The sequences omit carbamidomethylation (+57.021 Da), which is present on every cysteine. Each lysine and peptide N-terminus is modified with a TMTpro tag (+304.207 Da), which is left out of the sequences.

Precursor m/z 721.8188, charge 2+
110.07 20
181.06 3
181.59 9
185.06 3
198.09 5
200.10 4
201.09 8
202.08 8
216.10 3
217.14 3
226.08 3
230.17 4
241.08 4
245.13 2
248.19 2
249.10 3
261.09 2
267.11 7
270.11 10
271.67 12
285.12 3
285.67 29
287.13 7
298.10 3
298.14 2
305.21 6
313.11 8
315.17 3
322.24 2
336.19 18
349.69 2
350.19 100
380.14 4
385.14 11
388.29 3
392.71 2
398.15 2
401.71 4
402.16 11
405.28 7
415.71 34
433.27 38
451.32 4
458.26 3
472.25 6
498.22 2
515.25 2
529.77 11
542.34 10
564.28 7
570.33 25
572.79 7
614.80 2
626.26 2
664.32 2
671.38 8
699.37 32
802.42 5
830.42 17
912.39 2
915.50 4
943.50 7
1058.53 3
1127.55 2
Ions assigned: 433.27 -> b1 | 570.33 -> b2 | 699.37 -> b3 | 830.42 -> b4 | 415.71 -> b4++ | 943.50 -> b5 | 472.25 -> b5++ | 1058.53 -> b6 | 529.77 -> b6++ | 200.10 -> y2-H2O | 201.09 -> y2-NH3 | 287.13 -> y3-H3PO4 | 402.16 -> y4-H3PO4 | 515.25 -> y5-H3PO4 | 912.39 -> y8-H3PO4 | 1127.55 -> b7-H3PO4 | 564.28 -> b7-H3PO4++ | 405.28 -> a1 | 542.34 -> a2 | 671.38 -> a3 | 802.42 -> a4 | 915.50 -> a5 | 217.14 -> int ML-CO | 245.13 -> int ML | 249.10 -> int HE-H2O | 261.09 -> int EM | 267.11 -> int HE | 380.14 -> int HEM-H2O | 398.15 -> int HEM | 110.07 -> imm(H) | 305.21 -> cleaved tag
Candidates, best first:
1. QHEMLDS[Phospho]QA (prob. 0.99)
Mods: phosphorylation on S7
Chemical formula: C50[13C]7H93N14[15N]2O23PS
Calculated mass: 1441.6233 Da
Error: -0.2 ppm
Explained intensity: 52%
From protein: Glideosome-associated protein 40, putative (PF3D7_0515700, Q8I3V1)
Precursor neutral mass: 1441.623 Da
Order taken from the database: S7-A9

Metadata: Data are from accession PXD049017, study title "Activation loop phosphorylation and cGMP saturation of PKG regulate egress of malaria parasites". Organism of origin: Plasmodium falciparum 3D7. The sample: strain: 3D7; material: schizonts; treatment: compound 2 for 2 h then washout for 15 min; extract: phosphopeptides (SMOAC TiO2 and Fe-NTA), high pH reversed-phase fraction; tmt mix: PKG-GFP control, pkg T695A and pkg T695E lines (rapamycin treated), 3 biological x 2 technical replicates; fraction: 4. The proteins were cleaved with trypsin. Spectra from Orbitrap Eclipse, fragmentation method HCD.